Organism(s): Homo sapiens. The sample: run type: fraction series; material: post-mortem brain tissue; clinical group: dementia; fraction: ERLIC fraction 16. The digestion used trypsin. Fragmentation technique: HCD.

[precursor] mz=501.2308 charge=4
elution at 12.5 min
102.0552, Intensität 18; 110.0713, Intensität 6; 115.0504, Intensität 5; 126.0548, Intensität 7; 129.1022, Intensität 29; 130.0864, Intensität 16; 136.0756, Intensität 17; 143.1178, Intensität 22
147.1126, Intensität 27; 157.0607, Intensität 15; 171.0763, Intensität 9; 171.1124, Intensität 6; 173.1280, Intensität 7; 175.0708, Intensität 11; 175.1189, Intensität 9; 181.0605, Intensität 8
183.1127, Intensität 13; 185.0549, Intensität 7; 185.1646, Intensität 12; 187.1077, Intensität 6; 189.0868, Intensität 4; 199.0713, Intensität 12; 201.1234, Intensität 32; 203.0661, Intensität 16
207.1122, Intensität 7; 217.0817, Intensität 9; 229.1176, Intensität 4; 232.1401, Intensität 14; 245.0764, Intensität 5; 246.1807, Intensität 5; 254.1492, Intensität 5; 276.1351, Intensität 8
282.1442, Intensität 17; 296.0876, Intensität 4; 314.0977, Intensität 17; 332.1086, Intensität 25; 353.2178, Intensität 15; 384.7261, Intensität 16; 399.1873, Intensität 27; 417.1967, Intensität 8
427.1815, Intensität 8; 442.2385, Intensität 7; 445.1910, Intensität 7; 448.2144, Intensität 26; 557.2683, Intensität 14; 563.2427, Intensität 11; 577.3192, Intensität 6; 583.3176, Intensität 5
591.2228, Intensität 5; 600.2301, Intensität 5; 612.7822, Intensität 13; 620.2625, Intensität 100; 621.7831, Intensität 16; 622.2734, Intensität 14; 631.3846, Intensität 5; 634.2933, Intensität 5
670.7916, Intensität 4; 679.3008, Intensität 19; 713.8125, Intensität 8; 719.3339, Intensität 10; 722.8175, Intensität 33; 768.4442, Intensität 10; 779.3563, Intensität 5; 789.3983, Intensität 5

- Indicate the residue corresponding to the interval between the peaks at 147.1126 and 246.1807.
  The difference is 99.0681, which corresponds to valine (V), residue mass 99.0684.

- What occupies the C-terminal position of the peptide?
  It is lysine (K).

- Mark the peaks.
  147.1126 y1 | 246.1807 y2 | 631.3846 y5 | 768.4442 y6 | 384.7261 y6++ | 442.2385 y7++ | 557.2683 y9++ | 621.7831 y10++ | 679.3008 y11++ | 722.8175 y12++ | 779.3563 y13++ | 217.0817 b2 | 332.1086 b3 | 445.1910 b4 | 129.1022 y1-H2O | 130.0864 y1-NH3 | 612.7822 y10-H2O++ | 670.7916 y11-NH3++ | 713.8125 y12-H2O++ | 199.0713 b2-H2O | 314.0977 b3-H2O | 427.1815 b4-H2O | 102.0552 a1 | 189.0868 a2 | 417.1967 a4 | 110.0713 imm H

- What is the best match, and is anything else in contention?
  ESDILSDEDDDHRQTVK [0.99]

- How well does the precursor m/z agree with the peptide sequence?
  Error +0.9 ppm vs. calculated m/z 501.2304.

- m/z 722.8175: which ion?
  m/z 722.8175 is labelled y12++, which refers to the last 12 residues (SDEDDDHRQTVK), charge 2+.

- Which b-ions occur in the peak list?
  b2, b3 and b4.